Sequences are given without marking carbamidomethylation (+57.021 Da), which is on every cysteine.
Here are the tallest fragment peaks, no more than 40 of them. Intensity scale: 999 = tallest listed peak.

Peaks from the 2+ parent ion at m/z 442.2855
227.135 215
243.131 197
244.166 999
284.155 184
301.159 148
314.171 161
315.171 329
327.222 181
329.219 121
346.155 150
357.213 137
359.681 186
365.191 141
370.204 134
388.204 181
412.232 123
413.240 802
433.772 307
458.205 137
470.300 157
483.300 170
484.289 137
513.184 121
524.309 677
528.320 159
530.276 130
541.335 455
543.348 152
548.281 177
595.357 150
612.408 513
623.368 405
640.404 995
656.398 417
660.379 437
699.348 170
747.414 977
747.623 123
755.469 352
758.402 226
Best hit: KVEIAVPK
Probability: 0.99
Modifications: none
Chemical formula: C41H74N10O11
Calculated mass: 882.5539 Da
Intensity explained: 51%
Bonds covered: 6 of 7
Protein: UvrABC system protein C (uvrC, Q9A4F3)
Protein's organism: Caulobacter vibrioides
Observed mass: 882.556 Da
Peak labels: 244.166 is y2; 640.404 is b6; 413.240 is internal VEIA; 524.309 is b5-NH3; 612.408 is a6; 541.335 is b5; 656.398 is y6; 755.469 is y7; 433.772 is prec-NH3^2; 314.171 is internal EIA; 470.300 is b4; 357.213 is b3; 329.219 is a3

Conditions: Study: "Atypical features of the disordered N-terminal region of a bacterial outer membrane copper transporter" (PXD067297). The sample was prepared from Caulobacter vibrioides NA1000. Proteins were subjected to digestion with trypsin. The instrument used was timsTOF Pro.